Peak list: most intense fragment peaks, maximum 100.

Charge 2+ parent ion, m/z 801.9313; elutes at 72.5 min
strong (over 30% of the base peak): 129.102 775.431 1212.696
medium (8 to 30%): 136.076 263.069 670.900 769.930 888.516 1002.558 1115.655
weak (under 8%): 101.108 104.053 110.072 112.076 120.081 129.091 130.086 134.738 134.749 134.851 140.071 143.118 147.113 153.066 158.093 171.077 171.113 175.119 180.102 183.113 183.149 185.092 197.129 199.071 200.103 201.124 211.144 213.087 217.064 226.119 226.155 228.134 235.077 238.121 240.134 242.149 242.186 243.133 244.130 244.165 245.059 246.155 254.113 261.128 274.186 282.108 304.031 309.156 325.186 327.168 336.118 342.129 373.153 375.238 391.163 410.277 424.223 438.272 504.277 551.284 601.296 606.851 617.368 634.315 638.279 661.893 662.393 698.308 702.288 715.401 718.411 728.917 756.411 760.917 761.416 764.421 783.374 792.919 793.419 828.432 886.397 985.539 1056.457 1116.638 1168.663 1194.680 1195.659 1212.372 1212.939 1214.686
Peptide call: M(ox)DKPLNIGTIETVR - almost certain
Modified residues: oxidation on M1
Chemical formula: C68H119N19O23S
Mass error: +2.1 ppm
Explained intensity: 65%
Backbone bonds with an ion: 12 of 13
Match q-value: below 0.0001
Observed mass: 1601.848 Da
Order taken from the database: M1-D2
Annotation: 101.108 is immonium K, 104.053 is immonium M, 143.118 is int. IG-CO, 158.093 is y1-NH3, 171.113 is int. IG, 175.119 is y1, 183.113 is int. TV-H2O, 183.149 is int. PL-CO, 199.071 is b2-CH4SO, 201.124 is int. TV, 211.144 is int. PL, 226.155 is int. KP, 228.134 is int. LN, 235.077 is a2, 243.133 is int. IE, 244.130 is int. DK, 245.059 is b2-H2O, 263.069 is b2, 274.186 is y2, 325.186 is int. PLN, 327.168 is b3-CH4SO, 373.153 is b3-H2O, 375.238 is y3, 391.163 is b3, 438.272 is int. PLNI, 504.277 is y4, 601.296 is b5, 606.851 is y11 2+, 617.368 is y5, 661.893 is y12-H2O 2+, 662.393 is y12-NH3 2+, 670.900 is y12 2+, 698.308 is b6-NH3, 718.411 is y6, 769.930 is prec-CH4SO 2+, 775.431 is y7, 792.919 is prec-H2O 2+, 793.419 is prec-NH3 2+, 828.432 is b7, 888.516 is y8, 985.539 is y9-NH3, 1002.558 is y9, 1115.655 is y10, 1194.680 is y11-H2O, 1195.659 is y11-NH3, 1212.696 is y11

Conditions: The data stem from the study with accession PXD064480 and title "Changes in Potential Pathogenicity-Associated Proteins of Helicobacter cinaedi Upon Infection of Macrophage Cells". Sample: Helicobacter cinaedi CCUG 18818 = ATCC BAA-847. Experimental condition: strain: ATCC BAA-847. Digest: trypsin. These spectra were measured on Q Exactive HF.